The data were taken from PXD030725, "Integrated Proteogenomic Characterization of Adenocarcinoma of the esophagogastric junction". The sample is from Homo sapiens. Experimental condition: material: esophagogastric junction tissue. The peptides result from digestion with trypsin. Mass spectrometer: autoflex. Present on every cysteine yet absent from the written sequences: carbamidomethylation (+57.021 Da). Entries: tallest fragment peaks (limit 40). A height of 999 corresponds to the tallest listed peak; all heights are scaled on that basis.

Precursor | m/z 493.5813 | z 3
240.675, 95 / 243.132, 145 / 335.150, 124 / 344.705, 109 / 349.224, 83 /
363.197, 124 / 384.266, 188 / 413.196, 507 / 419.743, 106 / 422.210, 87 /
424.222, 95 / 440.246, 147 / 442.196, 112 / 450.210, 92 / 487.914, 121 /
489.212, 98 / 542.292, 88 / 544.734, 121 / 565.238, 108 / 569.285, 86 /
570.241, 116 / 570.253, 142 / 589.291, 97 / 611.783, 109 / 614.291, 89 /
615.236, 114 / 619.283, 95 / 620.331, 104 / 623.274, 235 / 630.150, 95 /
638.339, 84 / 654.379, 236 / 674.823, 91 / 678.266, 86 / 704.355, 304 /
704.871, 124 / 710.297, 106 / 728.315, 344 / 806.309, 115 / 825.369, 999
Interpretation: IKPSVEPSAGHDEL [moderate, 80%]
Neutral mass: 1477.722 Da
Peaks accounted for: y5 570.25; y7 728.32; y8 825.37; y8²⁺ 413.20; y12²⁺ 619.28; b6 654.38; b8²⁺ 419.74; y2-H2O 243.13; y6-H2O 623.27; y7-H2O 710.30; y13-NH3²⁺ 674.82; prec-NH3³⁺ 487.91; PSAGH internal 450.21; PSAGHD internal 565.24